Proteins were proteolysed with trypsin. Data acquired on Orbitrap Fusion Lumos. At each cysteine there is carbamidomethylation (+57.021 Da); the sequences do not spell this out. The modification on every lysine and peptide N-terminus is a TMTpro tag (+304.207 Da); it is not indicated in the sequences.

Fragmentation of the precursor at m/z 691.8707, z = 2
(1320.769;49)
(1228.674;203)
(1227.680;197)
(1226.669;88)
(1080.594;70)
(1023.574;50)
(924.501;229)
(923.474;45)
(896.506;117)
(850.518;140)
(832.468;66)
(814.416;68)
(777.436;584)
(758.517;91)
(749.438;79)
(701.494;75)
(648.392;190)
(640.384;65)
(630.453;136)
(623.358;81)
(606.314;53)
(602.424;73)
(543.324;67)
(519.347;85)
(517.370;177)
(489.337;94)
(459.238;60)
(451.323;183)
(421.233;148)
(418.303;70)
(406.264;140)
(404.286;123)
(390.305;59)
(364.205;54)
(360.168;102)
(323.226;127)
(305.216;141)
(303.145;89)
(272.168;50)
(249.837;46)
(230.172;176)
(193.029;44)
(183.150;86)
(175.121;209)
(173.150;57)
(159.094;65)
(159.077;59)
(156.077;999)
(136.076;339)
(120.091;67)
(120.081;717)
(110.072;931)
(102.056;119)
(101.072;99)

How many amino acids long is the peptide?
Number of residues: 9.

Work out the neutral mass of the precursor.
It is 1381.727 Da, since (m/z − 1.00728) × 2 gives that value.

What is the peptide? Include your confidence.
1. TLEEFVGFH [0.99]

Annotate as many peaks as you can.
  156.077 y1
  110.072 Imm-H
  120.081 Imm-F
  777.436 b4
  924.501 b5
  648.392 b3
  305.216 whole tag
  406.264 b1
  102.056 Imm-E
  896.506 a5
  360.168 y3
  303.145 y2
  519.347 b2
  749.438 a4
  1080.594 b7
  459.238 y4
  1023.574 b6